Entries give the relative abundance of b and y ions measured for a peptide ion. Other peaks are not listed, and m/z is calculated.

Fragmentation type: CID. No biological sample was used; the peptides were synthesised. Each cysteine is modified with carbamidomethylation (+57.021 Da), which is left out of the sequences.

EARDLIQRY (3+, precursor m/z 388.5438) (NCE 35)
233.624 90 y3++
290.166 90 y4++
338.182 40 y2
349.695 40 b6++
466.241 999 y3
579.325 50 y4
585.299 20 b5

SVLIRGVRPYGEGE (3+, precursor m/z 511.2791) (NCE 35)
148.060 11 y1
187.108 159 b2
205.082 114 y2
300.192 11 b3
363.237 11 b7++
441.288 136 b8++
489.814 34 b9++
560.281 11 y10++
571.346 45 b10++
599.856 79 b11++
616.823 79 y11++
651.262 68 y6
664.378 999 b12++
673.365 988 y12++
692.888 420 b13++
725.467 11 b7

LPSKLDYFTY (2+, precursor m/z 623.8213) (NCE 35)
182.081 70 y1
211.144 50 b2
283.129 440 y2
298.176 20 b3
426.271 90 b4
430.197 80 y3
482.761 50 b8++
533.284 480 b9++
539.355 80 b5
567.279 999 y9++
593.261 70 y4
654.382 280 b6
708.288 20 y5
817.445 260 b7
821.372 20 y6
949.467 20 y7
964.514 709 b8
1036.499 210 y8
1065.562 350 b9
1133.551 90 y9

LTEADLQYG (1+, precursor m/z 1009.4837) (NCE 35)
367.161 20 y3
415.219 10 b4
480.245 20 y4
530.246 120 b5
595.272 30 y5
643.330 300 b6
666.309 50 y6
771.388 819 b7
795.352 40 y7
934.452 999 b8

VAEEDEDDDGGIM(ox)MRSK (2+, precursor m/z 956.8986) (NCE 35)
429.198 37 b4
521.286 74 y4
544.225 111 b5
668.322 185 y5
673.268 74 b6
685.290 111 y12++
742.803 74 y13++
788.294 222 b7
807.325 185 y14++
838.427 74 y7
840.330 37 b15++
871.846 148 y15++
883.846 74 b16++
895.449 999 y8
903.321 259 b8
907.364 148 y16++
1010.476 444 y9
1018.348 444 b9
1125.503 333 y10
1132.391 37 b11
1240.530 148 y11
1245.475 37 b12
1369.572 148 y12
1484.599 74 y13

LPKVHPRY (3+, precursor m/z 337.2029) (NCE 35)
182.081 20 y1
211.144 20 b2
218.121 70 y3++
288.187 70 b5++
400.232 110 y6++
414.764 30 b7++
435.235 110 y3
448.759 999 y7++
572.294 10 y4
575.366 20 b5
671.362 30 y5